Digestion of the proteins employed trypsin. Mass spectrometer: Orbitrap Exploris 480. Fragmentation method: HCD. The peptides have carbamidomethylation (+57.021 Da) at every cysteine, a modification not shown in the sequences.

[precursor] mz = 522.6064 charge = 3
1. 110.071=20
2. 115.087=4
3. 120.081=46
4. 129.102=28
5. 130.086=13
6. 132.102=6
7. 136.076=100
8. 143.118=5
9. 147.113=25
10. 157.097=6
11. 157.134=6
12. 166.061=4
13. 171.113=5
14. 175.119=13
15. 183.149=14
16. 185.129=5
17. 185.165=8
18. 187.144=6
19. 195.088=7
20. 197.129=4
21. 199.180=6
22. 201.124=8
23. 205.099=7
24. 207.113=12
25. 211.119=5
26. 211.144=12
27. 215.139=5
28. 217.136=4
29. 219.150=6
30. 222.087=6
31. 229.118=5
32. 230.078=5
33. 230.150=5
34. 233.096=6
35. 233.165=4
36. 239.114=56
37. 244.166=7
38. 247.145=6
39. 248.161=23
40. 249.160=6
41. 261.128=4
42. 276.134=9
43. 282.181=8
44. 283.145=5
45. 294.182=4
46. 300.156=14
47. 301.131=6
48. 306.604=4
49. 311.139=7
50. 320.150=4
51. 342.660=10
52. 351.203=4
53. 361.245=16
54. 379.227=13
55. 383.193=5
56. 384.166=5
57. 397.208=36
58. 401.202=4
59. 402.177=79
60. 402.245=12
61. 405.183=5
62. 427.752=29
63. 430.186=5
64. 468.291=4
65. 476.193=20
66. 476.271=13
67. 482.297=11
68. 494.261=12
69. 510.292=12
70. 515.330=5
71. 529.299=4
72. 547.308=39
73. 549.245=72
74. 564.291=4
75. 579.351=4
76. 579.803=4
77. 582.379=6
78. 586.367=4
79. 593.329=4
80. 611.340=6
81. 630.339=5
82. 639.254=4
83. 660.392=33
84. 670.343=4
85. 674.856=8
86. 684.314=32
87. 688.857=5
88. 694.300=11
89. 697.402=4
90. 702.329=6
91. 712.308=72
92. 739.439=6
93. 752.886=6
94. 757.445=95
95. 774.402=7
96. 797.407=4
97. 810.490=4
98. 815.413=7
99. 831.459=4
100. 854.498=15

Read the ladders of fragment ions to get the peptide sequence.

The precursor is at m/z 522.6064, its charge is 3+, and its neutral mass is 1564.797 Da.

y series, reading in from the C-terminus, initial value water plus a proton (19.018):
y1 147.113: +128.095 = K
y2 248.161: +101.048 = T
y3 361.245: +113.084 = L/I
y4 476.271: +115.026 = D
y5 547.308: +71.037 = A
y6 660.392: +113.084 = L/I
y7 757.445: +97.053 = P
y8 854.498: +97.053 = P
End of the y ladder to MH+: 711.31 = a stretch of undetermined residues

b ions in order from the N-terminus, measured from a proton (1.007):
b2 239.114: +238.107 = a gap (could be H + T, in either order)
b3 402.177: +163.063 = Y
b4 549.245: +147.068 = F
b5 712.308: +163.063 = Y

Putting the steps together: [238.107]YFYPPLADLTK. This is not a full sequence. L stands for leucine or isoleucine, which have the same mass.

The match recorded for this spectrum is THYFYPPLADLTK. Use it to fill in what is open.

238.107: TH, 238.107 by calculation
Calculated mass 1564.793 Da; observed 1564.797 Da.

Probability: 0.99
Marked peaks: {"110.071": "immonium H", "120.081": "immonium F", "129.102": "y1-H2O", "130.086": "y1-NH3", "136.076": "immonium Y", "147.113": "y1", "157.134": "internal LA-CO", "183.149": "internal PL-CO", "185.129": "internal LA", "187.144": "internal LT-CO", "197.129": "internal LT-H2O", "201.124": "internal DL-CO", "211.119": "a2", "211.144": "internal PL", "215.139": "internal LT", "229.118": "internal DL", "230.150": "y2-H2O", "239.114": "b2", "248.161": "y2", "282.181": "internal PLA", "283.145": "internal YF-CO", "300.156": "internal LAD", "301.131": "internal HY", "311.139": "internal YF", "361.245": "y3", "379.227": "y7++", "384.166": "b3-H2O", "397.208": "internal PLAD", "401.202": "internal ADLT", "402.177": "b3", "405.183": "b6++", "427.752": "y8++", "476.271": "y4", "494.261": "internal PPLAD", "510.292": "internal PLADL", "529.299": "y5-H2O", "547.308": "y5", "549.245": "b4", "611.340": "internal PLADLT", "660.392": "y6", "684.314": "a5", "694.300": "b5-H2O", "712.308": "b5", "739.439": "y7-H2O", "757.445": "y7", "854.498": "y8"}